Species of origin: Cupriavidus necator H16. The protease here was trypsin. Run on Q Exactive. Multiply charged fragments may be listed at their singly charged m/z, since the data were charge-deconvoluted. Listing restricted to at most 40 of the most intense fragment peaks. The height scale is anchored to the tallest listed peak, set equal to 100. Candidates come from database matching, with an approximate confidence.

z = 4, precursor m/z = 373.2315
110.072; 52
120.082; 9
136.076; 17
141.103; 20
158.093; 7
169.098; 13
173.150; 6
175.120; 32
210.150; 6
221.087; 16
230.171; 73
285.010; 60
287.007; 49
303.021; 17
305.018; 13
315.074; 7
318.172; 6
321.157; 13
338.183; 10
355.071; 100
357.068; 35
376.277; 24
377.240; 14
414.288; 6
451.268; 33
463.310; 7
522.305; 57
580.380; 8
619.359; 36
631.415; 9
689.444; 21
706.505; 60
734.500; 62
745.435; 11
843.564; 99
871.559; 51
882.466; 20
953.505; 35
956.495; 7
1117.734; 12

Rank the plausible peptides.
(tmt)-FK(tmt)HPALYR [0.99]

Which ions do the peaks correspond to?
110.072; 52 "immonium H"
120.082; 9 "immonium F"
136.076; 17 "immonium Y"
141.103; 20 "internal PA-CO"
158.093; 7 "y1-NH3"
169.098; 13 "internal PA"
173.150; 6 "?"
175.120; 32 "y1"
210.150; 6 "?"
221.087; 16 "?"
230.171; 73 "whole tag"
285.010; 60 "?"
287.007; 49 "?"
303.021; 17 "?"
305.018; 13 "?"
315.074; 7 "?"
318.172; 6 "?"
321.157; 13 "y2-NH3"
338.183; 10 "y2"
355.071; 100 "?"
357.068; 35 "?"
376.277; 24 "?"
377.240; 14 "b1"
414.288; 6 "?"
451.268; 33 "y3"
463.310; 7 "?"
522.305; 57 "y4"
580.380; 8 "?"
619.359; 36 "y5"
631.415; 9 "?"
689.444; 21 "?"
706.505; 60 "a2"
734.500; 62 "b2"
745.435; 11 "?"
843.564; 99 "a3"
871.559; 51 "b3"
882.466; 20 "?"
953.505; 35 "?"
956.495; 7 "?"
1117.734; 12 "?"

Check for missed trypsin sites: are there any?
1 left uncut: after K2.

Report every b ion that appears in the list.
b1, b2 and b3.

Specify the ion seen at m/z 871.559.
m/z: 871.559 | Ion: b3 | Description: the first 3 residues (FKH), charge 1+